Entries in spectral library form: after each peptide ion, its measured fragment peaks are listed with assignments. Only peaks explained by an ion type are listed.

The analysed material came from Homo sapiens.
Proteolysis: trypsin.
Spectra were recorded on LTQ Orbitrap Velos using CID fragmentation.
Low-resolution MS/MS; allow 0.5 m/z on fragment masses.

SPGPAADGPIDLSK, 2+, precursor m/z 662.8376
1084.95 -> I=12 y11 13C
1083.76 -> I=19 y11
916.50 -> I=16 y9 13C
915.56 -> I=49 y9
863.61 -> I=14 b10
845.69 -> I=33 y8 13C
844.51 -> I=77 y8
730.50 -> I=28 y7 13C
729.49 -> I=100 y7
672.44 -> I=21 y6
653.90 -> I=30 p-H2O++
619.43 -> I=51 y13++
597.48 -> I=12 b7 13C
596.39 -> I=28 b7
578.39 -> I=8 b7-H2O
570.97 -> I=63 y12++
542.38 -> I=49 y11++
481.42 -> I=13 b6
462.23 -> I=15 y4
Estimated probability: 0.99